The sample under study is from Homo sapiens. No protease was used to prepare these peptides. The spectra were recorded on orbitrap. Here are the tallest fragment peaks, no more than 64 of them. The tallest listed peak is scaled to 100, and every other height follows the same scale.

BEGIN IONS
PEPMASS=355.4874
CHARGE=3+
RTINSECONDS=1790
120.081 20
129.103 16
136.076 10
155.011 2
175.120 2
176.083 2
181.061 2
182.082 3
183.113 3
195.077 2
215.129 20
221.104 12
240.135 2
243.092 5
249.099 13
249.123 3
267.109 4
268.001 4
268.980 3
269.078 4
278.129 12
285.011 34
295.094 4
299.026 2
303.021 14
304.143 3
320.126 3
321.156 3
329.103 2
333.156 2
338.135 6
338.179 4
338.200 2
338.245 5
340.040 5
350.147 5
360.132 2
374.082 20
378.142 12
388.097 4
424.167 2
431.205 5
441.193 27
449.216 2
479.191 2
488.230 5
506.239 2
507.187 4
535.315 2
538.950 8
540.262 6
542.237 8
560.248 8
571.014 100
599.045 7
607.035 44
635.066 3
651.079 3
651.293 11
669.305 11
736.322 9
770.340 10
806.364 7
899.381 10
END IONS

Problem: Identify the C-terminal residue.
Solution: The residue is tyrosine (Y).

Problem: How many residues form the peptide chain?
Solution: Residues: 8.

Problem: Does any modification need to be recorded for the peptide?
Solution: Modifications to report: none.

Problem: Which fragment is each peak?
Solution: Y immonium at 136.076 | y1+ at 182.082 | y2-NH3+ at 321.156 | y2+ at 338.179 | b3-H2O+ at 378.142 | y3-NH3+ at 424.167 | y3+ at 441.193 | b4-H2O+ at 507.187 | y4+ at 540.262 | y5-H2O+ at 651.293 | y5+ at 669.305 | y6+ at 806.364

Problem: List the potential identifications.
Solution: EEHEVCRY 0.99